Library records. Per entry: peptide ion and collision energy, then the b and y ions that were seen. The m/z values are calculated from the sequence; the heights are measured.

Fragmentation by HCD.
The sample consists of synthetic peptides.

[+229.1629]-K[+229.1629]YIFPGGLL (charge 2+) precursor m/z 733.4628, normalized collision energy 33
{132.10, 2%} = y1+ | {245.19, 6%} = y2+ | {302.21, 1%} = y3+ | {359.23, 1%} = y4+ | {456.28, 56%} = y5+ | {505.83, 100%} = b4++ | {554.35, 7%} = b5++ | {582.86, 23%} = b6++
{587.43, 8%} = b1+ | {603.35, 12%} = y6+ | {611.37, 81%} = b7++ | {667.92, 57%} = b8++ | {750.49, 8%} = b2+ | {863.58, 14%} = b3+ | {1010.64, 24%} = b4+ | {1221.74, 3%} = b7+

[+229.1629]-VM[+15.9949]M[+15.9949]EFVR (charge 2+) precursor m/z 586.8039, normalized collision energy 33
{175.12, 100%} = y1+ | {274.19, 5%} = y2+ | {329.24, 33%} = b1+ | {421.26, 30%} = y3+ | {476.27, 8%} = b2+ | {550.30, 5%} = y4+ | {623.31, 2%} = b3+ | {697.33, 1%} = y5+
{752.35, 9%} = b4+ | {844.37, 2%} = y6+ | {899.42, 7%} = b5+ | {998.49, 4%} = b6+

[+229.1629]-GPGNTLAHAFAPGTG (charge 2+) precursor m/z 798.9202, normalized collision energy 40
{177.09, 5%} = y2+ | {234.11, 3%} = y3+ | {287.19, 5%} = b1+ | {331.16, 17%} = y4+ | {402.20, 4%} = y5+ | {441.27, 2%} = b3+ | {489.27, 47%} = b8++ | {524.79, 23%} = b9++
{555.31, 11%} = b4+ | {598.32, 3%} = b10++ | {656.36, 36%} = b5+ | {769.44, 38%} = b6+ | {840.48, 100%} = b7+ | {977.54, 9%} = b8+ | {1048.57, 4%} = b9+ | {1195.64, 1%} = b10+

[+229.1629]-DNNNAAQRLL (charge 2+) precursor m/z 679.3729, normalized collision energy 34
{132.10, 3%} = y1+ | {245.19, 12%} = y2+ | {345.20, 59%} = b1+ | {401.29, 10%} = y3+ | {459.24, 13%} = b2+ | {529.35, 8%} = y4+ | {557.28, 100%} = b8++ | {573.28, 18%} = b3+
{600.38, 6%} = y5+ | {613.83, 27%} = b9++ | {687.33, 35%} = b4+ | {758.36, 38%} = b5+ | {785.46, 8%} = y7+ | {829.40, 39%} = b6+ | {899.51, 8%} = y8+ | {957.46, 14%} = b7+
{1013.55, 40%} = y9+

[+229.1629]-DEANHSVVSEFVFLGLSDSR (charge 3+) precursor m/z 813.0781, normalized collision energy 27
{175.12, 12%} = y1+ | {262.15, 34%} = y2+ | {398.69, 30%} = b5++ | {442.21, 100%} = b6++ | {464.21, 14%} = y4+ | {491.74, 59%} = b7++ | {541.28, 97%} = b8++ | {577.29, 18%} = y5+
{584.79, 21%} = b9++ | {634.32, 88%} = y6+ | {635.33, 44%} = y11++ | {649.31, 74%} = b10++ | {659.32, 17%} = b4+ | {722.85, 78%} = b11++ | {747.40, 34%} = y7+ | {772.38, 55%} = b12++
{845.92, 31%} = b13++ | {894.47, 73%} = y8+ | {902.46, 18%} = b14++ | {930.97, 14%} = b15++ | {982.48, 9%} = b7+ | {993.54, 31%} = y9+ | {1140.60, 28%} = y10+ | {1356.68, 25%} = y12+
{1455.75, 16%} = y13+

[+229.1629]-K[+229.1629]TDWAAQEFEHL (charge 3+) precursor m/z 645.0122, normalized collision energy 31
{269.16, 62%} = y2+ | {294.22, 2%} = b1++ | {344.74, 2%} = b2++ | {398.20, 8%} = y3+ | {402.26, 65%} = b3++ | {495.29, 7%} = b4++ | {530.81, 19%} = b5++ | {545.27, 6%} = y4+
{566.33, 24%} = b6++ | {587.43, 1%} = b1+ | {630.36, 38%} = b7++ | {674.31, 2%} = y5+ | {694.88, 91%} = b8++ | {768.42, 48%} = b9++ | {803.50, 5%} = b3+ | {832.94, 100%} = b10++
{873.41, 3%} = y7+ | {901.47, 1%} = b11++ | {944.45, 2%} = y8+ | {989.58, 1%} = b4+ | {1060.62, 3%} = b5+ | {1130.53, 6%} = y9+ | {1131.66, 3%} = b6+

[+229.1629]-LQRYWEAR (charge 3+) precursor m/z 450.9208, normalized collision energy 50
{175.12, 100%} = y1+ | {246.16, 77%} = y2+ | {314.21, 16%} = b3++ | {343.25, 58%} = b1+ | {375.20, 18%} = y3+ | {395.74, 2%} = b4++ | {471.31, 26%} = b2+ | {561.28, 14%} = y4+
{724.34, 10%} = y5+

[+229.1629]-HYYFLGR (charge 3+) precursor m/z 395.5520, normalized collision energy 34
{175.12, 15%} = y1+ | {184.12, 10%} = b1++ | {232.14, 18%} = y2+ | {265.65, 5%} = b2++ | {345.22, 37%} = y3+ | {347.18, 2%} = b3++ | {367.23, 100%} = b1+ | {492.29, 64%} = y4+
{530.29, 44%} = b2+ | {655.36, 24%} = y5+ | {693.36, 8%} = b3+ | {818.42, 3%} = y6+

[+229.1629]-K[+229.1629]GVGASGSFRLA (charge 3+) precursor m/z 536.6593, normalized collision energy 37
{203.14, 14%} = y2+ | {294.22, 17%} = b1++ | {322.73, 28%} = b2++ | {359.24, 5%} = y3+ | {372.26, 33%} = b3++ | {400.77, 27%} = b4++ | {436.29, 22%} = b5++ | {479.81, 23%} = b6++
{506.31, 5%} = y4+ | {508.32, 45%} = b7++ | {551.83, 100%} = b8++ | {587.43, 3%} = b1+ | {593.34, 4%} = y5+ | {625.37, 28%} = b9++ | {644.45, 1%} = b2+ | {650.36, 12%} = y6+
{703.42, 2%} = b10++ | {737.39, 15%} = y7+ | {800.54, 1%} = b4+ | {808.43, 7%} = y8+ | {865.45, 27%} = y9+ | {964.52, 4%} = y10+ | {1021.54, 17%} = y11+ | {1102.66, 1%} = b8+

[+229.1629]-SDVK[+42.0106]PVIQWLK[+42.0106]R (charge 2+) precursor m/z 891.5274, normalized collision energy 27
{175.12, 44%} = y1+ | {317.20, 20%} = b1+ | {345.22, 5%} = y2+ | {432.23, 100%} = b2+ | {458.31, 5%} = y3+ | {505.81, 3%} = b7++ | {531.30, 32%} = b3+ | {644.39, 4%} = y4+
{701.40, 72%} = b4+ | {772.45, 8%} = y5+ | {798.46, 6%} = b5+ | {897.52, 7%} = b6+ | {1081.65, 24%} = y8+ | {1138.67, 6%} = b8+ | {1251.76, 6%} = y9+ | {1350.83, 7%} = y10+

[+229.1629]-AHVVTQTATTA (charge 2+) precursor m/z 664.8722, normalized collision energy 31
{191.10, 33%} = y2+ | {292.15, 15%} = y3+ | {301.21, 5%} = b1+ | {369.23, 21%} = b5++ | {433.26, 64%} = b6++ | {438.27, 23%} = b2+ | {464.24, 3%} = y5+ | {483.78, 95%} = b7++
{519.30, 56%} = b8++ | {537.33, 44%} = b3+ | {569.82, 26%} = b9++ | {620.35, 3%} = b10++ | {636.40, 100%} = b4+ | {737.45, 36%} = b5+ | {865.51, 33%} = b6+ | {966.56, 15%} = b7+
{1037.59, 26%} = b8+ | {1138.64, 5%} = b9+

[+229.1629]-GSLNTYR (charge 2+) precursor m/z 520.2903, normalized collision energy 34
{175.12, 100%} = y1+ | {287.19, 5%} = b1+ | {338.18, 10%} = y2+ | {374.22, 15%} = b2+ | {439.23, 5%} = y3+ | {487.31, 27%} = b3+ | {553.27, 5%} = y4+ | {601.35, 57%} = b4+
{666.36, 6%} = y5+ | {702.40, 75%} = b5+ | {753.39, 9%} = y6+ | {865.46, 33%} = b6+

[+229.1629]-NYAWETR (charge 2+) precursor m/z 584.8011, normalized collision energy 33
{175.12, 26%} = y1+ | {276.17, 100%} = y2+ | {344.21, 12%} = b1+ | {405.21, 1%} = y3+ | {507.28, 8%} = b2+ | {578.31, 18%} = b3+ | {591.29, 2%} = y4+ | {662.33, 3%} = y5+
{764.39, 9%} = b4+ | {825.39, 2%} = y6+ | {893.44, 18%} = b5+ | {994.48, 2%} = b6+

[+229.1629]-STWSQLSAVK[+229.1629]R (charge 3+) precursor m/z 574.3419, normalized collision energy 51
{175.12, 100%} = y1+ | {316.23, 2%} = y3++ | {317.20, 55%} = b1+ | {395.26, 3%} = y5++ | {418.25, 90%} = b2+ | {532.38, 5%} = y2+ | {559.35, 6%} = y8++ | {604.33, 52%} = b3+
{631.45, 3%} = y3+ | {652.39, 2%} = y9++ | {691.36, 40%} = b4+ | {702.48, 6%} = y4+ | {789.51, 14%} = y5+ | {819.42, 27%} = b5+ | {902.60, 8%} = y6+ | {932.50, 6%} = b6+
{1019.54, 7%} = b7+ | {1030.66, 2%} = y7+ | {1117.69, 11%} = y8+